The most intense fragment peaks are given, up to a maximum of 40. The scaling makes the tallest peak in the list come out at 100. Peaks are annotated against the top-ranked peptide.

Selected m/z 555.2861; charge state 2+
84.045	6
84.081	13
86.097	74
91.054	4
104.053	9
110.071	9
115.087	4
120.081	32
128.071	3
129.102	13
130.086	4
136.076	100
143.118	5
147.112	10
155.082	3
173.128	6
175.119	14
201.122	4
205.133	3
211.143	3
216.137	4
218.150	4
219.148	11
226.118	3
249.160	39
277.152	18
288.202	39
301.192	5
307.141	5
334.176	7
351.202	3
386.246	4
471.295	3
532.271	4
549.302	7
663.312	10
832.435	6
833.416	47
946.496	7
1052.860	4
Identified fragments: y1 +R = 175.12, y2 +L = 288.20, y4 +EN(+0.98) = 532.27, y5 +M = 663.31, y7 +GL = 833.42, y8 +L = 946.50, b2 +YL = 277.15, b3 +G = 334.18, a2 = 249.16, imm E-H2O = 84.05, imm L/I = 86.10, imm M = 104.05, imm Y = 136.08
Hits:
  YLGLMEN(+0.98)LR - 99%
Modified residues: deamidation on N7
Formula: C49H80N12O15S
Theoretical neutral mass: 1108.5587 Da
Explained intensity: 68%
Protein: Unconventional myosin-Ic (Myo1c, Q63355)
Neutral mass: 1108.558 Da
Residues whose order the peaks leave open: E6-N7

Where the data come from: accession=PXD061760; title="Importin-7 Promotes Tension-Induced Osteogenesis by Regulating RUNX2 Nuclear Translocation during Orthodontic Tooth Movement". This one is from Rattus norvegicus. The sample: material: bone marrow mesenchymal stem cells (lysate); pull-down: IgG control; extract: immunoprecipitate. Proteolysis was carried out with trypsin. Mass spectrometer: Q Exactive. Peaks come from MaxQuant's processed lists, in which most multiply charged fragments are given as 1+.